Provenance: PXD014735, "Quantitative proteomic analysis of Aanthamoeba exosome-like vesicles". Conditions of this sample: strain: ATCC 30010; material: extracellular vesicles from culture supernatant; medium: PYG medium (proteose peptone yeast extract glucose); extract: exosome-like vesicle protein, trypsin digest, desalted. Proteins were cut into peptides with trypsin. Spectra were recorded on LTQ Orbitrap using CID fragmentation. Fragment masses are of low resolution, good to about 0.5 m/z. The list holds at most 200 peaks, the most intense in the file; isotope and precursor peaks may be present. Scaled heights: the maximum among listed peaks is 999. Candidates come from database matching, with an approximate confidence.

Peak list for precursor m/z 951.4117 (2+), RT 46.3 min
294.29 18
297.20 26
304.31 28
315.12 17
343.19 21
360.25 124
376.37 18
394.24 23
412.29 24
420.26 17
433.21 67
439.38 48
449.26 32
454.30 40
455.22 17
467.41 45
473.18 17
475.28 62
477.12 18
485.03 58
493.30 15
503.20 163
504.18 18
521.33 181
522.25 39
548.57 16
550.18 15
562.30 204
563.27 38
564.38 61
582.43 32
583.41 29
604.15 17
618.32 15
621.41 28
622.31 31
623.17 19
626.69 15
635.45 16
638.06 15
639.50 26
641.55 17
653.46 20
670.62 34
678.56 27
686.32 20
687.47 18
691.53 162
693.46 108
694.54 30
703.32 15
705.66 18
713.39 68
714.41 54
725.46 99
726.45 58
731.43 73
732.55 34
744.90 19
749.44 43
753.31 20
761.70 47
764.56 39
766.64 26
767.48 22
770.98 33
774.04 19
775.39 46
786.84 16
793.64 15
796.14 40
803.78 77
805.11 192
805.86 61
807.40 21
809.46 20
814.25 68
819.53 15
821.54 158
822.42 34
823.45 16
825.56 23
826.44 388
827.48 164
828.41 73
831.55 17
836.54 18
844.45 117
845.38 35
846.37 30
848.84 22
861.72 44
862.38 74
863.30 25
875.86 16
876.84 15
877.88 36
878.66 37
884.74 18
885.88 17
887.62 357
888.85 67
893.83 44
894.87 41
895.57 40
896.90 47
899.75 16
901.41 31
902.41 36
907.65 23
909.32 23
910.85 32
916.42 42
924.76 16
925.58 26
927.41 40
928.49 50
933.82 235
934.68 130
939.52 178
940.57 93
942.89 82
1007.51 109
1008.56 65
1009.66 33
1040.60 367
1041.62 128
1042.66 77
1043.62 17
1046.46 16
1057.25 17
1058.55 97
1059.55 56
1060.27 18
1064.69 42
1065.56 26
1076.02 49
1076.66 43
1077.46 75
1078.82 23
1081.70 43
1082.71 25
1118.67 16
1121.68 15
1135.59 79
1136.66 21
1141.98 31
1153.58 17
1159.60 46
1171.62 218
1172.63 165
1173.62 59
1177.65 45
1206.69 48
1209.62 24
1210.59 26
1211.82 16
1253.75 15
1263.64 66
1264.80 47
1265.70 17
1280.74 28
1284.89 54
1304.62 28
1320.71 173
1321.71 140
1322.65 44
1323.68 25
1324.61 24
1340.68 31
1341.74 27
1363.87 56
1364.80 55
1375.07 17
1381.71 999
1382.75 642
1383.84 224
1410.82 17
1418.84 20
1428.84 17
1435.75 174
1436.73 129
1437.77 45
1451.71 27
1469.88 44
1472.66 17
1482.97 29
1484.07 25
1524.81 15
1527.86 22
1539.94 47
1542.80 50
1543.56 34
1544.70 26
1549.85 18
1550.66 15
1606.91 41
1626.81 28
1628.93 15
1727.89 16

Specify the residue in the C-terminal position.
R (arginine).

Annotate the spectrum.
304.31  y2 +ER
433.21  y3 +E
562.30  y4 +E
725.46  y5 +Y
826.44  y6 +T
939.52  y7 +I
1040.60  y8 +T
1171.62  y9 +M
1381.71  y11 +PL
691.53  y11²⁺
1626.81  y14 +SGT
521.33  b5
731.43  b7 +PL
862.38  b8 +M
1076.66  b10 +TI
1177.65  b11 +T
1340.68  b12 +Y
805.11  y14-H2O²⁺
503.20  b5-H2O
713.39  b7-H2O
844.45  b8-H2O
1058.55  b10-H2O
1159.60  b11-H2O
1451.71  b13-H2O
504.18  b5-H2O 13C
522.25  b5 13C
563.27  y4 13C
726.45  y5 13C
732.55  b7 13C
827.48  y6 13C
845.38  b8-H2O 13C
863.30  b8 13C
940.57  y7 13C
1041.62  y8 13C
1059.55  b10-H2O 13C
1172.63  y9 13C
1341.74  b12 13C
1382.75  y11 13C

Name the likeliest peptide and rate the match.
  DC[Carbamidomethyl]SGTPLMTITYEEER (0.90)